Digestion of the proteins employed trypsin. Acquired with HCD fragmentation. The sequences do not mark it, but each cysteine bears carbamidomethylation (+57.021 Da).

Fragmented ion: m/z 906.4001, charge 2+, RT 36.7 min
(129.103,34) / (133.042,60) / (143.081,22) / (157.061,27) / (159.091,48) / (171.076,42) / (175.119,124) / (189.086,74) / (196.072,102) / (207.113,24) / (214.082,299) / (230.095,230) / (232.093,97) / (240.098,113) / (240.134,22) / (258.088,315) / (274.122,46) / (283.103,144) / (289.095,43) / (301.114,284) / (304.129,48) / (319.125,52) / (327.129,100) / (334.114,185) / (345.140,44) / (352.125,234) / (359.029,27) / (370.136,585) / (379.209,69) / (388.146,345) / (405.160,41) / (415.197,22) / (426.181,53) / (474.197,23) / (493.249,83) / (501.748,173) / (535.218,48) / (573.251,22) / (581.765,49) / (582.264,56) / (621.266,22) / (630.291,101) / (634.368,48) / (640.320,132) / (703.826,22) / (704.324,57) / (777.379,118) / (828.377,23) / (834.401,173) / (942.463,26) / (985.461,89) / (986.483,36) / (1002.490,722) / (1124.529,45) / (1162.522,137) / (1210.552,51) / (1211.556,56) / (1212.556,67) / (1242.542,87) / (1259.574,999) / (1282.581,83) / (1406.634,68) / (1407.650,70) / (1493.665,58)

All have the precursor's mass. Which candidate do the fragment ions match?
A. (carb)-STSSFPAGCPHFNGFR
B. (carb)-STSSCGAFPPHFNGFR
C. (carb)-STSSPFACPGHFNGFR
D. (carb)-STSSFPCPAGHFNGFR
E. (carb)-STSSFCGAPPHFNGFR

It is D, (carb)-STSSFPCPAGHFNGFR. Matched fragment ions of the b and y series: 14 for A, 10 for B, 13 for C, 17 for D and 12 for E.

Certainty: 99%
Peak identities: 133.04 imm(C(cam)), 171.08 TS-18 internal, 175.12 y1, 189.09 TS internal, 214.08 b2-18, 232.09 b2, 301.11 b3-18, 319.13 b3, 379.21 y3, 388.15 b4-18, 405.16 FPC internal, 426.18 PCPA internal, 493.25 y4, 501.75 y9^2+, 535.22 b5-18, 573.25 y10-17^2+, 581.77 y10^2+, 582.26 y10^2+ isotope, 630.29 y11^2+, 640.32 y5, 703.83 y12^2+, 777.38 y6, 834.40 y7, 985.46 y9-17, 1002.49 y9, 1162.52 y10, 1242.54 y11-17, 1259.57 y11, 1406.63 y12, 1493.67 y13